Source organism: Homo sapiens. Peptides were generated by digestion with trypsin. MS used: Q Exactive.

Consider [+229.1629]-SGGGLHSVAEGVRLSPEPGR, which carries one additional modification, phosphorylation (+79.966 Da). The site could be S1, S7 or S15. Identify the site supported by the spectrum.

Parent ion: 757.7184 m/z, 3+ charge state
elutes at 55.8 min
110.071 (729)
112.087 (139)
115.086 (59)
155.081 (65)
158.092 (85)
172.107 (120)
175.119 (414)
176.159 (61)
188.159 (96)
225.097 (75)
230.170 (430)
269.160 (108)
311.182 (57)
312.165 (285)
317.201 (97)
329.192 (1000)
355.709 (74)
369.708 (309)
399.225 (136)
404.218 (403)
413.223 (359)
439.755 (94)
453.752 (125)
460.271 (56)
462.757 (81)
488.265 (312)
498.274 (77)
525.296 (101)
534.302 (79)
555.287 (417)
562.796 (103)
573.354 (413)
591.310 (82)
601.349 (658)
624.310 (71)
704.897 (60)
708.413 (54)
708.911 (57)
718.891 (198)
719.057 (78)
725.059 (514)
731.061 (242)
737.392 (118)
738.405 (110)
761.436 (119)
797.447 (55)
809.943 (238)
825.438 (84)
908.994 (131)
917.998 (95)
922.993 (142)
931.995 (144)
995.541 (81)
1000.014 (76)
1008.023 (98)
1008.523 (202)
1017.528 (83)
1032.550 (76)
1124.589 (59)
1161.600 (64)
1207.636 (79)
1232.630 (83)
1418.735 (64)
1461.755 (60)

With the modification on S15 there is a fit to b7^2+ at 413.223, b10^2+ at 562.796 and b13^2+ at 718.891; with it on S7 there is not. Take b7^2+ at 413.223, b4 at 488.265 and b5 at 601.349: this evidence fits S15 and not S1. Modification site S15, peptide [+229.1629]-SGGGLHSVAEGVRLS[+79.9663]PEPGR.

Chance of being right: 0.99
Fragment assignments:
imm(H) 110.071
imm(R-NH3) 112.087
int(PG) 155.081
y1-NH3 158.092
y1 175.119
int(HS) 225.097
intact tag 230.170
y3-H2O 311.182
y3-NH3 312.165
b1 317.201
y3 329.192
b6^2+ 369.708
b7-H2O^2+ 404.218
b7^2+ 413.223
b8-H2O^2+ 453.752
a4 460.271
b8^2+ 462.757
b4 488.265
b9^2+ 498.274
y10-H3PO4^2+ 525.296
y5 555.287
b10^2+ 562.796
a5 573.354
b11^2+ 591.310
b5 601.349
y6-H3PO4 624.310
b13^2+ 718.891
parent-H3PO4^3+ 725.059
y7-H3PO4 737.392
b6 738.405
a7 797.447
b15-H3PO4^2+ 809.943
b7 825.438
b17-H3PO4^2+ 922.993
b9 995.541
b10 1124.589